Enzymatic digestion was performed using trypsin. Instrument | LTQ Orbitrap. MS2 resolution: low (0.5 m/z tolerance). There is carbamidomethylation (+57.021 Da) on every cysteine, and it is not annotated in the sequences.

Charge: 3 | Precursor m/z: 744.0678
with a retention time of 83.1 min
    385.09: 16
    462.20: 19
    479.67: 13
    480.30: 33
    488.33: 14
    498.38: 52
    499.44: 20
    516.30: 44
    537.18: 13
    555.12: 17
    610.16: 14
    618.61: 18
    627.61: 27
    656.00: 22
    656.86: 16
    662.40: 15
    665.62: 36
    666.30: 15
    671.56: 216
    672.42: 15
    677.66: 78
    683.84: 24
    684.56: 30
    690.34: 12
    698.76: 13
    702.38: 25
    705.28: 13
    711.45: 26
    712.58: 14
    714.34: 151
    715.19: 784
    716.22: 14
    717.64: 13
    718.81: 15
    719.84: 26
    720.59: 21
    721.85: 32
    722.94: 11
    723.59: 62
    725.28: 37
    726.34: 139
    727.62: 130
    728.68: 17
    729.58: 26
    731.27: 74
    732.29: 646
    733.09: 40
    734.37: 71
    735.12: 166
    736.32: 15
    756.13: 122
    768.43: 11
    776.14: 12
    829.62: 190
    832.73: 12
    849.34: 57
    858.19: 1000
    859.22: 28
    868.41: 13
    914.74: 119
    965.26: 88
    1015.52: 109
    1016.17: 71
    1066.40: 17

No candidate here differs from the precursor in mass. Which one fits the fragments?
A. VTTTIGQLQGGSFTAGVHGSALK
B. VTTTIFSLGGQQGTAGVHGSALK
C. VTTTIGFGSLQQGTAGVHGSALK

The answer is C, VTTTIGFGSLQQGTAGVHGSALK.

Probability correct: 99%
Annotated peaks: 516.30 is b(5), 627.61 is y(13)(2+), 671.56 is y(21)-H2O(3+), 683.84 is y(14)(2+), 702.38 is b(7)-H2O, 711.45 is y(7), 712.58 is y(7) M+1, 720.59 is b(7), 727.62 is y(15)(2+), 732.29 is b(15)(2+), 756.13 is y(16)(2+), 829.62 is y(17)(2+), 858.19 is y(18)(2+), 914.74 is y(19)(2+), 965.26 is y(20)(2+), 1015.52 is y(21)(2+)